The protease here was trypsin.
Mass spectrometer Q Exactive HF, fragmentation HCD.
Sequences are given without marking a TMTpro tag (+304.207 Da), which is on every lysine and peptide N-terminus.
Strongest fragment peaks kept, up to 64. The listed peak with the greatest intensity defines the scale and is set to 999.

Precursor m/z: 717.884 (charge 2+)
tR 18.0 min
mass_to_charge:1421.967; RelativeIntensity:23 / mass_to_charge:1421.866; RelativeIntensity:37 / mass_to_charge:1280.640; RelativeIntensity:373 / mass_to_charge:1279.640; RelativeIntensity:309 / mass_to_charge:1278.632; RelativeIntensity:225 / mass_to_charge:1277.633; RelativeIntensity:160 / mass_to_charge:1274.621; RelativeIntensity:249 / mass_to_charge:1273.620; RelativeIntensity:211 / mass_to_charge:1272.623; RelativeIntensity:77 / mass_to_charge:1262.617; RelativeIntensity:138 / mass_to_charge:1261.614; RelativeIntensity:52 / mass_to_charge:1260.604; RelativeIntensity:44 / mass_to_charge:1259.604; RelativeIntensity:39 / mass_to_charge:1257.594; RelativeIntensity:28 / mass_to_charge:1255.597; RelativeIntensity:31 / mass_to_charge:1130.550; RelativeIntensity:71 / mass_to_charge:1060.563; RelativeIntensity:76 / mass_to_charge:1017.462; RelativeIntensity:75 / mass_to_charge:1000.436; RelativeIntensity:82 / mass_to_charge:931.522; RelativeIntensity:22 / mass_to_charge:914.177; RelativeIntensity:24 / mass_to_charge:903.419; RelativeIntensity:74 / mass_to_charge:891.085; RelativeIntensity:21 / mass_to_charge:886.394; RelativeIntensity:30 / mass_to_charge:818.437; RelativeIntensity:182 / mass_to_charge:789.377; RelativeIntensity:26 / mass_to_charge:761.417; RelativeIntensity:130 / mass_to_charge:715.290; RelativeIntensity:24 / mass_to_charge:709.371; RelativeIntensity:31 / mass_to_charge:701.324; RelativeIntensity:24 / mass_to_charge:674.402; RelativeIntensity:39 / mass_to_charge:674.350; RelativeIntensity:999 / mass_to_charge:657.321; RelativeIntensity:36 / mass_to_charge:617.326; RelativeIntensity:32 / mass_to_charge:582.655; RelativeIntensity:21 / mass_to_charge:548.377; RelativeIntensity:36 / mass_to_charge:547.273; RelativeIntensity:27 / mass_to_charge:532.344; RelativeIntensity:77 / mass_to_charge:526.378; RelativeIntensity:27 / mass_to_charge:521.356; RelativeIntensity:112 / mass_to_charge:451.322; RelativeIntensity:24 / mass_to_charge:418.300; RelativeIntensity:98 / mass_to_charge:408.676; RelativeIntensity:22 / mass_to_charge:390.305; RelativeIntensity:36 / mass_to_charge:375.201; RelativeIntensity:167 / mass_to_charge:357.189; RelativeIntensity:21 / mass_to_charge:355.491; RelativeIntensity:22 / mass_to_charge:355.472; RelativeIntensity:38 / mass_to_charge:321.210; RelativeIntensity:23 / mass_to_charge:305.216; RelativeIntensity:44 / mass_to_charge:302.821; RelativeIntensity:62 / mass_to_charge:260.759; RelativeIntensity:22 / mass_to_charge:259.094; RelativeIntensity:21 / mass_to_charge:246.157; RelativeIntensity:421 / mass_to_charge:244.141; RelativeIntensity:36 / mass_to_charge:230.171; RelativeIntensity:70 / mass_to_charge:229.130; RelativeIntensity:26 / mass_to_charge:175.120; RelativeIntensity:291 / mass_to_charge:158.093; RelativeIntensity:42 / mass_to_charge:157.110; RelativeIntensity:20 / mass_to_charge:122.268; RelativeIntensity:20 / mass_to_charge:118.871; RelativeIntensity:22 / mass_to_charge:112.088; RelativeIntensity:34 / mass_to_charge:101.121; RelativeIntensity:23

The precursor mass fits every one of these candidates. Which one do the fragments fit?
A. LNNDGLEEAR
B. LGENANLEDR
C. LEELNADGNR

A, LNNDGLEEAR.

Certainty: almost certain, 99%
Annotation:
- 674.350: y6
- 246.157: y2
- 175.120: y1
- 818.437: b5
- 375.201: y3
- 761.417: b4
- 418.300: b1
- 1000.436: y9-NH3
- 532.344: b2
- 1060.563: b7
- 1017.462: y9
- 903.419: y8
- 305.216: whole tag
- 158.093: y1-NH3
- 390.305: a1
- 657.321: y6-NH3
- 112.088: immonium R-NH3
- 617.326: y5
- 709.371: precursor-NH3(2+)
- 886.394: y8-NH3
- 229.130: y2-NH3
- 789.377: y7
- 931.522: b6
- 259.094: internal EE
- 357.189: y3-H2O
- 157.110: y1-H2O